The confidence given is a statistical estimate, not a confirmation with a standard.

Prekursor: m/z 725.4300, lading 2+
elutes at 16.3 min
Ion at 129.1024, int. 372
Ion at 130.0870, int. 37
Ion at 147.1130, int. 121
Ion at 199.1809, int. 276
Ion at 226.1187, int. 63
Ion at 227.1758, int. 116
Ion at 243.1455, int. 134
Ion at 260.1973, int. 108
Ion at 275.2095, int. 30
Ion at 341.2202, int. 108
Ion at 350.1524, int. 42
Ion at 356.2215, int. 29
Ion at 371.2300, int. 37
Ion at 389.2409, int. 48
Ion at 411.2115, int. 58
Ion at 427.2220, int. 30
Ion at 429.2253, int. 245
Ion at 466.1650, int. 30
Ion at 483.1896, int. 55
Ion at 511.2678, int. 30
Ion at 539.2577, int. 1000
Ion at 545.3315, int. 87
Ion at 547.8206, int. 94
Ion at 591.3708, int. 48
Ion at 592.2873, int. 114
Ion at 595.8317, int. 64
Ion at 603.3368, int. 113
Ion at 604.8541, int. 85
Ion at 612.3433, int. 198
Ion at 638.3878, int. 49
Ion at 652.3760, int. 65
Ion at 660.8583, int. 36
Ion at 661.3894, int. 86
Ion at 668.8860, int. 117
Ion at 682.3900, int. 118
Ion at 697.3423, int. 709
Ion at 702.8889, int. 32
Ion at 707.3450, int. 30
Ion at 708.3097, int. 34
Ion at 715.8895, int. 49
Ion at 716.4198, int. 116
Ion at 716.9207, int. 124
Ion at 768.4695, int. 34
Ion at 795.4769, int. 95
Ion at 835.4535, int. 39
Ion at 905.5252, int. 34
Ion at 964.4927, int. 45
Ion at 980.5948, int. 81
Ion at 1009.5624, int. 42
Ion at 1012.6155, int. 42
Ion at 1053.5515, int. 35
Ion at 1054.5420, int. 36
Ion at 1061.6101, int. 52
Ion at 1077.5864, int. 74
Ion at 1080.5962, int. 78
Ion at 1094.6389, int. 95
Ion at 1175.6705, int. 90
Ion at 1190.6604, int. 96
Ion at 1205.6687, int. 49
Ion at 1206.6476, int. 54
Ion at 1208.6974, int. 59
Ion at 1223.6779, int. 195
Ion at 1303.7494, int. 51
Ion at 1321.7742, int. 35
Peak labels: y1-H2O at 129.1024 | a2 at 199.1809 | y11++ at 612.3433 | y11 at 1223.6779 | parent-NH3++ at 716.9207 | y1 at 147.1130 | y6 at 682.3900 | y12++ at 668.8860 | parent-H2O++ at 716.4198 | b2 at 227.1758 | y11-H2O++ at 603.3368 | y2 at 260.1973 | b11 at 1190.6604 | y7 at 795.4769 | y10 at 1094.6389 | y10++ at 547.8206 | y5 at 545.3315 | y9 at 980.5948 | b12++ at 652.3760 | b11++ at 595.8317 | y11-NH3 at 1206.6476 | b10 at 1061.6101 | b12 at 1303.7494 | y11-H2O at 1205.6687 | y3 at 389.2409 | y1-NH3 at 130.0870 | y3-H2O at 371.2300 | b7 at 768.4695 | b8 at 905.5252 | b3 at 356.2215
Candidates, best first:
1) LIENGKLHGVELK	confident
Formula: C65H112N18O19
Monoisotopic mass: 1448.8351 Da
Precursor error: +7.1 ppm
Explained intensity: 46%
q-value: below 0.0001
Organism: Methanococcus maripaludis
Neutral mass: 1448.845 Da

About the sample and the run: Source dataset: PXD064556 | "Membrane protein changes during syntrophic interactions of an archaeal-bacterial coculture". The study's record names Nitratidesulfovibrio vulgaris str. Hildenborough and Methanococcus maripaludis S2. The sample: treatment: monoculture; material: whole cells; medium: CCMA medium, anaerobic, 37 °C; time: stationary phase. Digestion was done with trypsin. Acquired on Orbitrap Exploris 480 with HCD.